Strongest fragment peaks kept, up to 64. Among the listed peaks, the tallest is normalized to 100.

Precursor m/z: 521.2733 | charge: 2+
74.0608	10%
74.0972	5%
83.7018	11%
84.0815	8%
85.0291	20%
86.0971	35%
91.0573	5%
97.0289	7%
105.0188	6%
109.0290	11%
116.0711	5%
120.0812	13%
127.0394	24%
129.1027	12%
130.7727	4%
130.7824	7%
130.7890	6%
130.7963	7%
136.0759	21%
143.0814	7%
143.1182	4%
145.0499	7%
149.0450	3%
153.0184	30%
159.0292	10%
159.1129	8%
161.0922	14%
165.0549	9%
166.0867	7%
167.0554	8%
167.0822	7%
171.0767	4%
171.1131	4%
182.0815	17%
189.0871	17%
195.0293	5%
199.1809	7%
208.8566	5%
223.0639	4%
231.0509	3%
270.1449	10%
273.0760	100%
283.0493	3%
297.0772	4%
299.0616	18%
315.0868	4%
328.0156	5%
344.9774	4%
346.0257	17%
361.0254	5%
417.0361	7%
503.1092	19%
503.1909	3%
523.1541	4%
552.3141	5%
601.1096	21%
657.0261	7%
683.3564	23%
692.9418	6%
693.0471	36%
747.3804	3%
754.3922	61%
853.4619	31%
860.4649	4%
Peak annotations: 182.0815 (y1); 552.3141 (y4); 683.3564 (y5); 754.3922 (y6); 853.4619 (y7); 189.0871 (b2); 747.3804 (b7); 860.4649 (b8); 171.0767 (b2-H2O); 270.1449 (b3-H2O); 74.0608 (a1); 161.0922 (a2); 86.0971 (immonium L/I); 136.0759 (immonium Y)
Sequence: TSVAMRTLY (prob. 99%)
PTMs: none
Formula: C45H76N12O14S
Calculated mass: 1040.5325 Da
Precursor error: -0.4 ppm
Cleavages seen: 6 of 8
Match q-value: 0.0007

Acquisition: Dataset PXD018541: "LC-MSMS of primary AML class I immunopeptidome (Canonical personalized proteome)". Sampled organism(s): Homo sapiens. Peptides analyzed as is, no protease digest. The peptides were measured on Q Exactive HF.